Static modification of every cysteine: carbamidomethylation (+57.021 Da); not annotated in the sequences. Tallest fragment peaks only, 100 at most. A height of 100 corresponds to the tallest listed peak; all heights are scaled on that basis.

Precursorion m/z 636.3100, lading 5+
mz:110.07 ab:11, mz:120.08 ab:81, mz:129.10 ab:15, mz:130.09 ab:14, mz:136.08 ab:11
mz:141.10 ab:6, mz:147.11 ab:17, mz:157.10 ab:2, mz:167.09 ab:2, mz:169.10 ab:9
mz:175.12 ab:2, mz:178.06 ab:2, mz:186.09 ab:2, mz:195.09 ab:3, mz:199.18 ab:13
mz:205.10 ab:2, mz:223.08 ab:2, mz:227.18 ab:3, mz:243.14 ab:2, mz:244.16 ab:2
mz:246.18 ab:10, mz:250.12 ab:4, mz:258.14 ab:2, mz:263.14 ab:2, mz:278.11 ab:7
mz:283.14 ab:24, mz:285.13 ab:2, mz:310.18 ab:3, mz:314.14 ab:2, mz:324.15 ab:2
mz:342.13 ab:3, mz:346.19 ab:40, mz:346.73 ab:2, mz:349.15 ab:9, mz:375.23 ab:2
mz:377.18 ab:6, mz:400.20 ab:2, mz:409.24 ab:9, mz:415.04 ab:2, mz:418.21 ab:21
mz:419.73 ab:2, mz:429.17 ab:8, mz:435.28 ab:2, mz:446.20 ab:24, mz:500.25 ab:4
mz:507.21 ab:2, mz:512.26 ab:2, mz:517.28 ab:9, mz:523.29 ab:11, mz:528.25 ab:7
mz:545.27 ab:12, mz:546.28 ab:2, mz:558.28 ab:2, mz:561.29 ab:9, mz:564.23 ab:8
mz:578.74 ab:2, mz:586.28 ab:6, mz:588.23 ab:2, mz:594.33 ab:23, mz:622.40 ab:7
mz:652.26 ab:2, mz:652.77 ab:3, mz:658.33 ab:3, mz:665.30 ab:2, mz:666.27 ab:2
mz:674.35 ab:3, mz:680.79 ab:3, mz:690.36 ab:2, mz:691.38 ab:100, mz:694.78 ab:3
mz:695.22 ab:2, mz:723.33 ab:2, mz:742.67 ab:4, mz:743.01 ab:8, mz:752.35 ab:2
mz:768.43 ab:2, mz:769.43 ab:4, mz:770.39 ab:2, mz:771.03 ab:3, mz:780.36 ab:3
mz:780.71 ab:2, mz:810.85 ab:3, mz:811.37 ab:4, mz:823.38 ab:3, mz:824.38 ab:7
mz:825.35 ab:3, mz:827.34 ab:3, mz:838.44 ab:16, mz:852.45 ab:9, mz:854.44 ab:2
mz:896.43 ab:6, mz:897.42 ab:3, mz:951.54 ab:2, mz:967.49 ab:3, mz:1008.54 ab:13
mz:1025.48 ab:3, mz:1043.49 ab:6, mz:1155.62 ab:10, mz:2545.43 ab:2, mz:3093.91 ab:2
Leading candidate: IEM[Oxidation]VDEGWWRGRCHGHFGLFPANYVK
Posterior probability: 90%
Mods: oxidation on M3 | Monoisotopic mass: 3176.4861 Da | Error: +8.6 ppm | Backbone bonds with an ion: 11 of 25 | Protein match: Hematopoietic lineage cell-specific protein (HCLS1, P14317) | Position in protein: 458-483 | Protein's organism: Homo sapiens | Precursor neutral mass: 3176.514 Da | Order taken from the database: I1-E2, M3-H16
Assigned peaks: 110.07 -> immonium H, 120.08 -> immonium F, 129.10 -> y1-H2O+, 130.09 -> y1-NH3+, 136.08 -> immonium Y, 141.10 -> int. PA-CO, 147.11 -> y1+, 167.09 -> int. HG-CO, 169.10 -> int. PA, 186.09 -> int. AN, 195.09 -> int. HG, 205.10 -> int. FG, 243.14 -> b2+, 246.18 -> y2+, 250.12 -> int. NY-CO, 263.14 -> int. YV, 278.11 -> int. NY, 283.14 -> int. PAN, 285.13 -> int. HF, 346.19 -> y6++, 349.15 -> int. ANY, 377.18 -> int. NYV, 409.24 -> y3+, 419.73 -> y7++, 446.20 -> int. PANY, 523.29 -> y4+, 545.27 -> int. PANYV, 594.33 -> y5+, 674.35 -> y6-NH3+, 691.38 -> y6+, 743.01 -> b18+++, 838.44 -> y7+, 951.54 -> y8+, 1008.54 -> y9+, 1155.62 -> y10+

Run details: Species sampled: Homo sapiens. Fragmentation = HCD.